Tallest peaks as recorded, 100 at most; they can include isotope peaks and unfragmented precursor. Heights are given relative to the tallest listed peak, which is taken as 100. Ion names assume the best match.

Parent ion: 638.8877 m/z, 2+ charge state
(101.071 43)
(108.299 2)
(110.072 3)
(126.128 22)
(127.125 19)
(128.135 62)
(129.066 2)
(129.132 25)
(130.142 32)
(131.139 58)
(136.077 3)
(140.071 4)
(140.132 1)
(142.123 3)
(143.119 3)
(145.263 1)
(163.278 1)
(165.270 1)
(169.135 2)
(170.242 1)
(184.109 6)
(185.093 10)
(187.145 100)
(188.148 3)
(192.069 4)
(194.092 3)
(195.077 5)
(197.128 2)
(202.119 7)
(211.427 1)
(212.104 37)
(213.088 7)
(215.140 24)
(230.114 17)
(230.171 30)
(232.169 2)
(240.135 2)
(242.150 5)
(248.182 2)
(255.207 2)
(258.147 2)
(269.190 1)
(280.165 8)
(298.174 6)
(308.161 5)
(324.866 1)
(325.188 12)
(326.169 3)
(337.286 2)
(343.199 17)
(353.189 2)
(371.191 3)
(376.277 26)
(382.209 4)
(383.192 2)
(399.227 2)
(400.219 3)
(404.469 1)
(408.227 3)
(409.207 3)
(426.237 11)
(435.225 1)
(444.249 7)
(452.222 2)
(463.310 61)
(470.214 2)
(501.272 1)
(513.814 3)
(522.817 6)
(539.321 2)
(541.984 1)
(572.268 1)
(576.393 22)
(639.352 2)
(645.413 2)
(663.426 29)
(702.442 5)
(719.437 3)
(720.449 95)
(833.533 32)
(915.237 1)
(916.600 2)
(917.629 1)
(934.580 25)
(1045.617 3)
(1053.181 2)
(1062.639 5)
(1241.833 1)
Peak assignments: 101.07 (Imm-Q), 126.13 (tag reporter), 127.13 (tag reporter), 128.14 (tag reporter), 129.13 (tag reporter), 130.14 (tag reporter), 131.14 (tag reporter), 187.15 (a2), 188.15 (a2 13C), 197.13 (b2-18), 202.12 (QT-28 internal), 212.10 (QT-18 internal), 215.14 (b2), 230.11 (QT internal), 230.17 (tag ion), 240.14 (LGS-18 internal), 242.15 (IQ internal), 258.15 (LGS internal), 325.19 (b3-18), 326.17 (b3-17), 343.20 (b3), 376.28 (y1), 400.22 (QTLG internal), 426.24 (b4-18), 444.25 (b4), 463.31 (y2), 522.82 (y8-18^2+), 539.32 (b5-18), 576.39 (y3), 645.41 (y4-18), 663.43 (y4), 702.44 (y5-18), 720.45 (y5), 833.53 (y6), 934.58 (y7), 1045.62 (y8-17), 1062.64 (y8)
Shortlist:
1) TIQTLGSLSK(tmt) (confident)
PTMs: a TMT 6/10/11-plex tag on K10; Formula: C53[13C]4H102N13[15N]O18; Calculated mass: 1275.7601 Da; Mass error: +0.6 ppm; Backbone bonds with an ion: 8 of 9; Source protein: Ras GTPase-activating protein 3 (Rasa3, Q60790); Position in protein: 518-527; Precursor neutral mass: 1275.761 Da; Residues the ladder does not order: T1-I2

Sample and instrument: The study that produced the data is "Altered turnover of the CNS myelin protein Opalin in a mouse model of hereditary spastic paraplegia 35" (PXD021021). The sample under study is from Mus musculus. The enzyme used for digestion was trypsin. The data come from LTQ Orbitrap Velos. The peak lists were processed by MaxQuant, which moves fragments of known charge to their 1+ m/z.